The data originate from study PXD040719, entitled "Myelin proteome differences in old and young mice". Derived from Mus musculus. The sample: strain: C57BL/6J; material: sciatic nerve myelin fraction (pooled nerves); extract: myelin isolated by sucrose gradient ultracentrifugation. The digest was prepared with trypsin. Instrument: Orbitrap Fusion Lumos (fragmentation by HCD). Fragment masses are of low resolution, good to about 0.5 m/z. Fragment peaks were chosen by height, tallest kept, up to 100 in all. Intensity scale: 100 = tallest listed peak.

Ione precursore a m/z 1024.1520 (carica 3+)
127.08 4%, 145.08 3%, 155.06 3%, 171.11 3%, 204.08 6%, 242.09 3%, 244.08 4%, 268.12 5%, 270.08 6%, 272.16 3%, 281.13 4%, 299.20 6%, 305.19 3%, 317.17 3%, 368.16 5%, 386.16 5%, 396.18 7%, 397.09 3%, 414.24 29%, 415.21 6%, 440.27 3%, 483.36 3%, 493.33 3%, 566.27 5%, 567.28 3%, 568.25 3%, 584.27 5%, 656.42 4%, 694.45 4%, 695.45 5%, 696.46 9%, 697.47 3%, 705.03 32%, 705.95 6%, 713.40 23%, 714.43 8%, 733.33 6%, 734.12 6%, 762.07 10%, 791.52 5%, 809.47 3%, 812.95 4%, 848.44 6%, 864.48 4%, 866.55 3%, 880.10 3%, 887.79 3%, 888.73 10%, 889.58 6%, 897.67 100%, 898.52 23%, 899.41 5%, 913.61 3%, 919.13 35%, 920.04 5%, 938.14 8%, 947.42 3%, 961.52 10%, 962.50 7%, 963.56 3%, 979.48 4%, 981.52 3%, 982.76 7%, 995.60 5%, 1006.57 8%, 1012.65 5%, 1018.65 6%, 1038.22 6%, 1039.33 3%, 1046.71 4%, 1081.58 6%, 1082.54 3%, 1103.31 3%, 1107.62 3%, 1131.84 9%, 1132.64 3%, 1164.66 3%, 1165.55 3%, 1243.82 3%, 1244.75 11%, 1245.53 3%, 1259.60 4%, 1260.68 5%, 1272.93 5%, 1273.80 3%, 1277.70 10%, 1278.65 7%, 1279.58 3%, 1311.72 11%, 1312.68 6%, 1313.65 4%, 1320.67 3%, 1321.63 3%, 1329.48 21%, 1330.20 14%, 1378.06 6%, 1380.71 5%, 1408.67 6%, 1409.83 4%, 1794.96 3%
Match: GDSGPP(+15.99)GPQGLQGIP(+15.99)GTGGPP(+15.99)GENGKP(+15.99)GEP(+15.99)GPK [leaning, 70%]
Measured neutral mass: 3069.434 Da
Ion assignments: a2+ = 145.08 | b2-H2O+ = 155.06 | b3-H2O+ = 242.09 | y5++ = 272.16 | b4-H2O+ = 299.20 | b4+ = 317.17 | b5+ or y4+ = 414.24 | b7-H2O+ = 566.27 | b7-H2O+ iso1 = 567.28 | b7+ = 584.27 | y7-H2O+ = 695.45 | y14++ = 705.03 | y7+ = 713.40 | y7+ iso1 = 714.43 | y16++ = 762.07 | b9+ = 809.47 | b10-H2O+ = 848.44 | b10+ = 866.55 | y19-H2O++ = 888.73 | y19++ = 897.67 | y9+ = 898.52 | y9+ iso1 = 899.41 | y29+++ = 919.13 | b11-H2O+ = 961.52 | b11+ = 979.48 | y21++ = 982.76 | y10+ = 1012.65 | y22++ = 1046.71 | y23++ = 1103.31 | b12+ = 1107.62 | y24++ = 1131.84 | b13+ = 1164.66 | b13+ iso1 = 1165.55 | b14-NH3+ = 1260.68 | b14+ = 1277.70 | b14+ iso1 = 1278.65 | y13+ = 1311.72 | y13+ iso1 = 1312.68 | y28++ or b29++ = 1329.48 | y14+ = 1408.67 | y14+ iso1 = 1409.83